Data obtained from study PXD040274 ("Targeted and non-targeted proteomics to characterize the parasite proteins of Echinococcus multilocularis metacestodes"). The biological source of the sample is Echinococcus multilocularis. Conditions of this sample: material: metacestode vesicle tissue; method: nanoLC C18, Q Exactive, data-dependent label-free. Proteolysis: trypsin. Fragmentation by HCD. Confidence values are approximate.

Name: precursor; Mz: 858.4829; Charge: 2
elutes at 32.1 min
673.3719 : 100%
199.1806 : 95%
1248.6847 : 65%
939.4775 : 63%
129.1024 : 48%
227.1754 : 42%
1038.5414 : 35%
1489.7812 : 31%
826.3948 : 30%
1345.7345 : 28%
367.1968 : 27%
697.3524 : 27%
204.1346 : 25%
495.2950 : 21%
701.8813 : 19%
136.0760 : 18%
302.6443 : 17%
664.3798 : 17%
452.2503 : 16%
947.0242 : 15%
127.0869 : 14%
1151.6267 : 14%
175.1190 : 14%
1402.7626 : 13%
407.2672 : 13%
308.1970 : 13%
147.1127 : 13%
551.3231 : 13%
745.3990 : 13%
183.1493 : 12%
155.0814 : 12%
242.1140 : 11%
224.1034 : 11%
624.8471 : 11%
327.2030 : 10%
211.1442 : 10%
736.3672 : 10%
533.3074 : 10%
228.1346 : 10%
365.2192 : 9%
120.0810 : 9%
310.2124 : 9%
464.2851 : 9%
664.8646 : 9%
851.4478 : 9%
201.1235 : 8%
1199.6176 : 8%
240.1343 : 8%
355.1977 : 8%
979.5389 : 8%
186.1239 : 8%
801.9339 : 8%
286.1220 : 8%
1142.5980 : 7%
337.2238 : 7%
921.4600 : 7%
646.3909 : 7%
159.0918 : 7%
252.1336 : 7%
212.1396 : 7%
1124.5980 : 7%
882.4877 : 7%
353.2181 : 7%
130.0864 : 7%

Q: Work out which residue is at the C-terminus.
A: It is lysine (K).

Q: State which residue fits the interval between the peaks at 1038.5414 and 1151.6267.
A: The observed gap, 113.0853, agrees with the residue mass of leucine or isoleucine (L/I), 113.0841.

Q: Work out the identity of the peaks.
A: y1 +K at 147.1127 | y2 +G at 204.1346 | y3 +Y at 367.1968 | y4 +K at 495.2950 | y6 +SD at 697.3524 | y7 +E at 826.3948 | y8 +L at 939.4775 | y9 +V at 1038.5414 | y10 +L at 1151.6267 | y11 +P at 1248.6847 | y11²⁺ at 624.8471 | y12 +P at 1345.7345 | y12²⁺ at 673.3719 | y13 +G at 1402.7626 | y13²⁺ at 701.8813 | y14 +S at 1489.7812 | y14²⁺ at 745.3990 | y15²⁺ +L at 801.9339 | b2 +IL at 227.1754 | y1-H2O at 129.1024 | y1-NH3 at 130.0864 | y2-H2O at 186.1239 | y8-H2O at 921.4600 | y12-NH3²⁺ at 664.8646 | b4-H2O at 353.2181 | a2 at 199.1806 | int(GP-CO) at 127.0869 | int(GP) at 155.0814 | int(PL-CO) at 183.1493 | int(LS) at 201.1235 | int(PL) at 211.1442 | int(SGP-H2O) at 224.1034 | int(SGP) at 242.1140 | int(GPP) at 252.1336 | int(PPL) at 308.1970 | int(PLV) at 310.2124 | int(LSGP) at 355.1977 | int(GPPL) at 365.2192 | int(PPLV) at 407.2672 | Y immonium at 136.0760

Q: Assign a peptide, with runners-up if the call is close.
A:
1) ILSGPPLVLESDKYGK (99%)

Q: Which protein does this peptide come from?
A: 6-phosphogluconate dehydrogenase, decarboxylating (EmuJ_000846400, A0A068Y8L0), residues 305 to 320.